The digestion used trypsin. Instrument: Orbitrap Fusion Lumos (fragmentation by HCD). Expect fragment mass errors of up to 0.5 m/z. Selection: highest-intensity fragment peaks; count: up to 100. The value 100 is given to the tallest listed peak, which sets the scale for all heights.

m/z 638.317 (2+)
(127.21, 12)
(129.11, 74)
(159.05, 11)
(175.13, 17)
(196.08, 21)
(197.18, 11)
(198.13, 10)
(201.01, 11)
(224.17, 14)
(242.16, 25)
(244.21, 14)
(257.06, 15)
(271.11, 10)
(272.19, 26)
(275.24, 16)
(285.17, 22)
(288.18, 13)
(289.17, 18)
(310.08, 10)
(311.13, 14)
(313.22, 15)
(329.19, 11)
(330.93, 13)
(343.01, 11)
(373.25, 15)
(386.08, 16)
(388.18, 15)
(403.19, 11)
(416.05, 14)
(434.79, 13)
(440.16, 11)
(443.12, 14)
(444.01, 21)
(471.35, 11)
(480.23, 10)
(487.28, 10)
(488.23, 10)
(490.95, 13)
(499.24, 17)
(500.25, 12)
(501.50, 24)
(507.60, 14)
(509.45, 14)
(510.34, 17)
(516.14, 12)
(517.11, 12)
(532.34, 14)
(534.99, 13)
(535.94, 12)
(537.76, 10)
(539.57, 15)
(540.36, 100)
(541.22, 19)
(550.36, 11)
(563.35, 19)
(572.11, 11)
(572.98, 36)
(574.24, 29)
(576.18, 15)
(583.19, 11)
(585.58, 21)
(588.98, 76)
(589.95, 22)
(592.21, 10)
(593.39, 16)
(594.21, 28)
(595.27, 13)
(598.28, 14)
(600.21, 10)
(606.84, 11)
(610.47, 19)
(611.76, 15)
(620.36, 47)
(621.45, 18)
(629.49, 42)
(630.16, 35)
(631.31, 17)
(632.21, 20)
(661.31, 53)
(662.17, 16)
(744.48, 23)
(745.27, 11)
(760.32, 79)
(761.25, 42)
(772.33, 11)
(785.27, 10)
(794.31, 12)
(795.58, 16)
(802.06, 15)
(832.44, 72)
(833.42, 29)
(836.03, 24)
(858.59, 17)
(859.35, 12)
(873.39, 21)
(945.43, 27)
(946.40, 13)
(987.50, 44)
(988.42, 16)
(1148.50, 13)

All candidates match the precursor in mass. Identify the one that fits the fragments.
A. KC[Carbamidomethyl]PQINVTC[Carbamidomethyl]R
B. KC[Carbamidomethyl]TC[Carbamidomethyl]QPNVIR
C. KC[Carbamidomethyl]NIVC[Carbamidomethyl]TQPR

C, namely KC[Carbamidomethyl]NIVC[Carbamidomethyl]TQPR.

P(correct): 0.99
Fragment assignments:
y6 760.32
y5 661.31
y8 987.50
p-H2O 2+ 629.49
y6 isotope 761.25
p-NH3 2+ 630.16
y9 2+ 574.24
y2 272.19
y7 873.39
b2 289.17
b4-NH3 499.24
y1 175.13
y5 isotope 662.17
b3-NH3 386.08
y8 isotope 988.42
b5-NH3 598.28
b4 516.14
b3 403.19
a4 488.23
b2-H2O 271.11